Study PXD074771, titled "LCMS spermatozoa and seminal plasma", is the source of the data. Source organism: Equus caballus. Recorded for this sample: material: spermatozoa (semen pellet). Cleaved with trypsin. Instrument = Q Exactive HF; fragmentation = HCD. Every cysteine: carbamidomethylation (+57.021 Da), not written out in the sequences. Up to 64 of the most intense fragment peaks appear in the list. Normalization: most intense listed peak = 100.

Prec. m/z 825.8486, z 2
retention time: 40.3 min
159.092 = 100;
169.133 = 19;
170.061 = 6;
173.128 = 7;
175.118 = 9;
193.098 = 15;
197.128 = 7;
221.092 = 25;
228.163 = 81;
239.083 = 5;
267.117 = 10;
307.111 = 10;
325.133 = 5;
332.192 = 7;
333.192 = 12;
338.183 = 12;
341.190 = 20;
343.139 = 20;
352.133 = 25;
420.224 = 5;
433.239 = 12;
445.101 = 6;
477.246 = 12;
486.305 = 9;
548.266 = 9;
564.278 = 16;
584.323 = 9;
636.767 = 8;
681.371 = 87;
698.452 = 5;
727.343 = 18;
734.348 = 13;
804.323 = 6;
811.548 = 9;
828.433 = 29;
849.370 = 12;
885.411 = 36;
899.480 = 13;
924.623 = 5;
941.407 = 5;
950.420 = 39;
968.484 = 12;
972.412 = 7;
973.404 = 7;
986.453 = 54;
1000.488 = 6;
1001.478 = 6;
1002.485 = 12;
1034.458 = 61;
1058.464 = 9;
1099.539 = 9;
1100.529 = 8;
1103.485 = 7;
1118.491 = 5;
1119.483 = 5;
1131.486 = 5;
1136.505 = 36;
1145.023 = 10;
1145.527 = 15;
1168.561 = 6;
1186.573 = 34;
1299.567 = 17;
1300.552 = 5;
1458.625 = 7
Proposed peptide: GYMYWTDWDTNAK
Certainty: confident
Could also be: none in contention
Modifications: none; Elemental formula: C76H99N17O23S; Theoretical neutral mass: 1649.6820 Da; Bonds covered: 9 of 12; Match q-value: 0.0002; Protein match: Low-density lipoprotein receptor-related protein 2 (LRP2, F6ZGI6); Taxon: Equus caballus; Measured neutral mass: 1649.683 Da; Order not fixed by the main ion series: G1-Y2, N11-K13
Explained peaks: y3+ 332.192 | y4+ 433.239 | y5+ 548.266 | y6+ 734.348 | y7+ 849.370 | y8+ 950.420 | y9+ 1136.505 | y10+ 1299.567 | b2+ 221.092 | b3+ 352.133 | y9-H2O+ 1118.491 | y9-NH3+ 1119.483 | a2+ 193.098 | imm(W) 159.092